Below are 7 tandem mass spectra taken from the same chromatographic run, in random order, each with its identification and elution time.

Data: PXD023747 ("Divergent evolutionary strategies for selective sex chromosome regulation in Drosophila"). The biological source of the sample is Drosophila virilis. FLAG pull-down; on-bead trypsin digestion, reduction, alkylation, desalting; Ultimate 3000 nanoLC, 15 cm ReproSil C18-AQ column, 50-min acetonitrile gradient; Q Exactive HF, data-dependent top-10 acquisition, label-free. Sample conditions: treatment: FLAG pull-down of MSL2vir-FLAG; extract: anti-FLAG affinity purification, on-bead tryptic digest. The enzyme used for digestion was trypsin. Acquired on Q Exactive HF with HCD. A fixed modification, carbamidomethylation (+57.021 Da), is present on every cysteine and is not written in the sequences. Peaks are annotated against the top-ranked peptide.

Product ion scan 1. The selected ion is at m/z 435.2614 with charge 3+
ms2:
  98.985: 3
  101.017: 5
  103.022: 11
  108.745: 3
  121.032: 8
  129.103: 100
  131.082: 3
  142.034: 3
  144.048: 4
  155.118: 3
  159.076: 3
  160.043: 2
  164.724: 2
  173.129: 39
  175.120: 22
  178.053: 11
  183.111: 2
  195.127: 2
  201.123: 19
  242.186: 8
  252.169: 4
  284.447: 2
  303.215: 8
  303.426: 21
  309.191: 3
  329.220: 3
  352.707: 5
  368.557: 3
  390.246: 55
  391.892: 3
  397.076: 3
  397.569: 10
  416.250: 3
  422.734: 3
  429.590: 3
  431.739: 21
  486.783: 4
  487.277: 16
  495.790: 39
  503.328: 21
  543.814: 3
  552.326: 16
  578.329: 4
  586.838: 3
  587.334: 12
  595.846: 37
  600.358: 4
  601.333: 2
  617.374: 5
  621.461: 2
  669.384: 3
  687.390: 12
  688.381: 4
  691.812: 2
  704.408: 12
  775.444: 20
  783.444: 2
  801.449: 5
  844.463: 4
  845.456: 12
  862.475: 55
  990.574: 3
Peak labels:
175.12 y1 +R
303.22 y2 +K
390.25 y3 +S
503.33 y4 +L
252.17 y4²⁺
617.37 y5 +N
309.19 y5²⁺
704.41 y6 +S
352.71 y6²⁺
775.44 y7 +A
862.48 y8 +S
431.74 y8²⁺
990.57 y9 +K
495.79 y9²⁺
552.33 y10²⁺ +L
368.56 y10³⁺
595.85 y11²⁺ +S
397.57 y11³⁺
201.12 b2 +LS
801.45 b8
844.46 y8-H2O
845.46 y8-NH3
422.73 y8-H2O²⁺
486.78 y9-H2O²⁺
487.28 y9-NH3²⁺
543.81 y10-NH3²⁺
586.84 y11-H2O²⁺
587.33 y11-NH3²⁺
183.11 b2-H2O
669.38 b7-H2O
783.44 b8-H2O
173.13 a2
429.59 prec-NH3³⁺
131.08 int(SA-CO)
159.08 int(SA)
242.19 int(LK)
329.22 int(SLK)
416.25 int(SLKS)
Possible sequences:
- LSLKSASNLSKR (confidence 99%)
RT (min): 44.9

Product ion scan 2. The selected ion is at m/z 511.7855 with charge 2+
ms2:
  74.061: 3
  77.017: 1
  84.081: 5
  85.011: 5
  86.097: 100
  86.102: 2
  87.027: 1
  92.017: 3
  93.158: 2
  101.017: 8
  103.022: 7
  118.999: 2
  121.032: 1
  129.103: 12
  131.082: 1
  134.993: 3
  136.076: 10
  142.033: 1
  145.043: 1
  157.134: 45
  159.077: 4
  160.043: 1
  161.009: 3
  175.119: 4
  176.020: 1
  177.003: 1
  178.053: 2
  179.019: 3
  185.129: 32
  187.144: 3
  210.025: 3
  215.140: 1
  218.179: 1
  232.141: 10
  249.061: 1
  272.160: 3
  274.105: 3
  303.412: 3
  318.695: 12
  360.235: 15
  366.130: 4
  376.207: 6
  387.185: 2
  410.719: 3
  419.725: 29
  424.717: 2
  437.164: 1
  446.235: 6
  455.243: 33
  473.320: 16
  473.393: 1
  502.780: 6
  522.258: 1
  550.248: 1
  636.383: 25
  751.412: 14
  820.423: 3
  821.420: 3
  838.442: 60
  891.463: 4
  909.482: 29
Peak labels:
175.12 y1 +R
232.14 y2 +G
360.24 y3 +K
473.32 y4 +L
636.38 y5 +Y
318.70 y5²⁺
751.41 y6 +D
376.21 y6²⁺
838.44 y7 +S
419.73 y7²⁺
909.48 y8 +A
455.24 y8²⁺
185.13 b2 +IA
272.16 b3 +S
387.19 b4 +D
550.25 b5 +Y
821.42 y7-NH3
410.72 y7-H2O²⁺
891.46 y8-H2O
446.24 y8-H2O²⁺
157.13 a2
522.26 a5
502.78 prec-H2O²⁺
131.08 int(AS-CO)
159.08 int(AS)
274.11 int(ASD)
366.13 int(SDY)
437.16 int(ASDY)
84.08 imm. K-NH3
86.10 imm. L/I
136.08 imm. Y
Possible sequences:
- IASDYLKGR (confidence 99%)
RT (min): 44.8

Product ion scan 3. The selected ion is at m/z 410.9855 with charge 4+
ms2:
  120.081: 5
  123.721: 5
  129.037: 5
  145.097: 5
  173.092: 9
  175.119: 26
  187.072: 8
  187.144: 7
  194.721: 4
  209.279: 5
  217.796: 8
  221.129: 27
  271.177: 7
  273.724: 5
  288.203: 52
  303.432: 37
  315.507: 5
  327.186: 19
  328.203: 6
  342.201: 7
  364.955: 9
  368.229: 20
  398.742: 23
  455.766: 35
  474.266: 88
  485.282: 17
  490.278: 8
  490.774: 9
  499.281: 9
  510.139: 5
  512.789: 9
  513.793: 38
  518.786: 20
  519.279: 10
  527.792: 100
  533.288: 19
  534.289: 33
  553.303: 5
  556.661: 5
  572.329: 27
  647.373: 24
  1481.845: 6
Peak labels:
175.12 y1 +R
288.20 y2 +L
474.27 y4 +GE
342.20 b5²⁺
398.74 b6²⁺ +L
455.77 b7²⁺ +N
499.28 b8²⁺ +S
527.79 b9²⁺ +G
271.18 y2-NH3
490.28 b8-H2O²⁺
518.79 b9-H2O²⁺
519.28 b9-NH3²⁺
187.07 int(GE)
Possible sequences:
- RRIQELNSGIGELR (confidence 99%)
RT (min): 49.6

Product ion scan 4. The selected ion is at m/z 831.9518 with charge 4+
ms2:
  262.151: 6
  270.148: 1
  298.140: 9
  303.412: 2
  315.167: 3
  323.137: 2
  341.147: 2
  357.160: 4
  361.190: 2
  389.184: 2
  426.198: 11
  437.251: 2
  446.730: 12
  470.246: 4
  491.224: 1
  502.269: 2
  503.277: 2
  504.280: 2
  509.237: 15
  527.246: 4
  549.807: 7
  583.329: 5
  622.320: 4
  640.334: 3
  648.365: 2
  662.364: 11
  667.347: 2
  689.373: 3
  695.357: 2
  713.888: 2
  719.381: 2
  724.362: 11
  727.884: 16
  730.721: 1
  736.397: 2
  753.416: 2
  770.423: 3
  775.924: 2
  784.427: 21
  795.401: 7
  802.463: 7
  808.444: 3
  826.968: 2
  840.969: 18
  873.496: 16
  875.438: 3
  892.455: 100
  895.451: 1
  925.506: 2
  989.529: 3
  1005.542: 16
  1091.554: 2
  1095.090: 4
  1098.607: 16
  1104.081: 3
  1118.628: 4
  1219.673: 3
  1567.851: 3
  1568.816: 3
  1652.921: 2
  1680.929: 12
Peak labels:
262.15 y2 +SR
504.28 y4 +IE
667.35 y5 +Y
724.36 y6 +G
795.40 y7 +A
892.46 y8 +P
446.73 y8²⁺
1005.54 y9 +L
503.28 y9²⁺
1118.63 y10 +L
1219.67 y11 +T
689.37 b6
802.46 b7 +I
873.50 b8 +A
437.25 b8²⁺
1098.61 b10 +PQ
549.81 b10²⁺
662.36 b12²⁺ +PQ
727.88 b13²⁺ +M
1567.85 b14 +L
784.43 b14²⁺
1680.93 b15 +I
840.97 b15²⁺
989.53 b18²⁺ +PAE
1104.08 b20²⁺ +QT
736.40 b20³⁺
875.44 y8-NH3
1095.09 b20-H2O²⁺
298.14 int(PAE)
357.16 int(PQM)
389.18 int(PAGY)
426.20 int(PAEQ)
470.25 int(PQML)
502.27 int(PAGYI)
527.25 int(PAEQT)
583.33 int(PQMLI)
640.33 int(PAEQTL)
695.36 int(PQPQML)
Possible sequences:
- ILTHSHIAPQPQMLIPAEQTLLPAGYIESR (confidence 99%)
RT (min): 65.5

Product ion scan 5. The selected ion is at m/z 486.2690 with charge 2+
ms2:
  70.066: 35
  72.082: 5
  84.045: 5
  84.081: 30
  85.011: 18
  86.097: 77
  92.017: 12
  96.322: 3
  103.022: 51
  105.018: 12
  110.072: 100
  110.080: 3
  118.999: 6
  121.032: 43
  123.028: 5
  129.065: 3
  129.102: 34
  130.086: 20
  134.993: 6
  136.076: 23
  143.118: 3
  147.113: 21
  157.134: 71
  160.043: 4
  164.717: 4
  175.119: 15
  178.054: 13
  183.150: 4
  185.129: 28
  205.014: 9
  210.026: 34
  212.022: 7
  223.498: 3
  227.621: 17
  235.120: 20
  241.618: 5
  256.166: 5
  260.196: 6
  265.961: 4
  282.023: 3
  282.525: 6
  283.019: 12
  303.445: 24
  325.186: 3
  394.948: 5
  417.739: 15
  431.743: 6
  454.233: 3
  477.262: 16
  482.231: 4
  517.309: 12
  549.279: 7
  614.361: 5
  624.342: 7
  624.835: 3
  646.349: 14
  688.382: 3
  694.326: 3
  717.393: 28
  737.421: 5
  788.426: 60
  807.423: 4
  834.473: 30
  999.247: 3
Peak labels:
147.11 y1 +K
260.20 y2 +L
624.34 y5 +NSY
737.42 y6 +L
834.47 y7 +P
417.74 y7²⁺
235.12 b2 +HP
549.28 b5 +LNS
129.10 y1-H2O
130.09 y1-NH3
694.33 b6-H2O
807.42 b7-H2O
477.26 prec-H2O²⁺
325.19 int(PLN)
70.07 imm. P
84.08 imm. K-NH3
86.10 imm. L/I
110.07 imm. H
136.08 imm. Y
Possible sequences:
- HPLNSYLK (confidence 99%)
RT (min): 45.2

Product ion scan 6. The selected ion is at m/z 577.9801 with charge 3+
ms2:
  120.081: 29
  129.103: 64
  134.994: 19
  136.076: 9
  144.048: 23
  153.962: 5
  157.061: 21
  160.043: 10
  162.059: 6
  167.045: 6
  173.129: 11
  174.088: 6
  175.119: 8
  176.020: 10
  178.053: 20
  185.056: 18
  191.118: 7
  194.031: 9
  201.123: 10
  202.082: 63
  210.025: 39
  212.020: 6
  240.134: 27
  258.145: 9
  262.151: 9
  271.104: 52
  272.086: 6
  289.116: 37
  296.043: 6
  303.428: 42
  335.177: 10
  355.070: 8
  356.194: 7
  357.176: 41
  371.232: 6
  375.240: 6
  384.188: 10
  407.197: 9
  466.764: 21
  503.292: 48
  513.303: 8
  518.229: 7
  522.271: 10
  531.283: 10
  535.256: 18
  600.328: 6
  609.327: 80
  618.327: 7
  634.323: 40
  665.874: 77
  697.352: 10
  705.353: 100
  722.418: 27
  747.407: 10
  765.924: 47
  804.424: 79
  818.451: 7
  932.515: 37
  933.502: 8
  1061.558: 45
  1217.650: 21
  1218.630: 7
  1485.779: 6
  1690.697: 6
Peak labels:
175.12 y1 +R
262.15 y2 +S
375.24 y3 +L
503.29 y4 +Q
618.33 y5 +D
705.35 y6 +S
804.42 y7 +V
932.52 y8 +K
466.76 y8²⁺
1061.56 y9 +E
531.28 y9²⁺
1217.65 y11 +GV
609.33 y11²⁺
665.87 y12²⁺ +L
722.42 y13²⁺ +L
765.92 y14²⁺ +S
202.08 b2 +SN
289.12 b3 +S
522.27 y9-H2O²⁺
600.33 y11-H2O²⁺
185.06 b2-NH3
271.10 b3-H2O
272.09 b3-NH3
384.19 b4-H2O
174.09 a2
173.13 int(SL-CO)
201.12 int(SL)
240.13 int(EK-H2O)
258.15 int(EK)
357.18 int(DQL)
371.23 int(SLLG)
Possible sequences:
- SNSLLGVEKVSDQLSR (confidence 99%)
RT (min): 56.4

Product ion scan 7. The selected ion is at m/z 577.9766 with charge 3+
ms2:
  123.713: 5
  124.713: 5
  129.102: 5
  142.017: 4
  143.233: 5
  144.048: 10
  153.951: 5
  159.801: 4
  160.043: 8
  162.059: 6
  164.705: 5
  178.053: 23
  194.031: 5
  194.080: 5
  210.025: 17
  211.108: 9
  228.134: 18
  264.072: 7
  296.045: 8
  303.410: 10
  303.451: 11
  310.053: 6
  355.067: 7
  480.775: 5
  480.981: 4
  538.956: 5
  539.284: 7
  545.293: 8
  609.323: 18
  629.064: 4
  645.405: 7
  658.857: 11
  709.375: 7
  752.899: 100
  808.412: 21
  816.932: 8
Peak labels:
480.78 y8²⁺
545.29 y9²⁺ +E
609.32 y10²⁺ +Q
658.86 y11²⁺ +V
709.38 y12²⁺ +T
752.90 y13²⁺ +S
816.93 y14²⁺ +Q
228.13 b2 +VQ
808.41 y14-NH3²⁺
211.11 b2-NH3
Possible sequences:
- VQSTVQELFGRQPSR (confidence 99%)
RT (min): 54.7